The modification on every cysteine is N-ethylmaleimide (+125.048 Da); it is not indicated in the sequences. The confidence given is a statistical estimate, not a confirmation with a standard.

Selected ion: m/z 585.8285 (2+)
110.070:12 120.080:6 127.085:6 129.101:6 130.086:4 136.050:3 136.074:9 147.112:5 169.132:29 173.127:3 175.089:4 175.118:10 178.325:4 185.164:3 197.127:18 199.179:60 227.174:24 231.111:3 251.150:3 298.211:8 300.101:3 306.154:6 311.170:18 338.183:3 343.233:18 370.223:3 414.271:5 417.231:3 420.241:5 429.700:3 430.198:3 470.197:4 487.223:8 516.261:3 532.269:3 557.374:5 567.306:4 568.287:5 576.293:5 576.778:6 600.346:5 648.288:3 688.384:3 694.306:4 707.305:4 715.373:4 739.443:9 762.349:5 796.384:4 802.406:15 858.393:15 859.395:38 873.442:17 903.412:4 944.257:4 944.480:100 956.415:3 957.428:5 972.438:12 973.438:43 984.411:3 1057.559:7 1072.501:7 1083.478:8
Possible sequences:
- IIAASDWAPVK | 99%
Modified residues: none | Formula: C55H87N13O15 | Precursor mass error: -1.7 ppm | Intensity explained: 50% | Bonds covered: 9 of 10 | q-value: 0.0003 | Order not shown by the fragments: P9-V10
Matched peaks: 147.112 [y1+], 343.233 [y3+], 414.271 [y4+], 600.346 [y5+], 715.373 [y6+], 802.406 [y7+], 873.442 [y8+], 944.480 [y9+], 1057.559 [y10+], 227.174 [b2+], 298.211 [b3+], 129.101 [y1-H2O+], 130.086 [y1-NH3+], 199.179 [a2+], 169.132 [internal PV-CO], 197.127 [internal PV], 470.197 [internal DWAP]

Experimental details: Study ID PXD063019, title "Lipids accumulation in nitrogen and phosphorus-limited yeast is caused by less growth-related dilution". Species listed for the study: Yarrowia lipolytica and Rhodotorula toruloides. Protein digestion was performed with trypsin. Spectra were acquired by HCD fragmentation.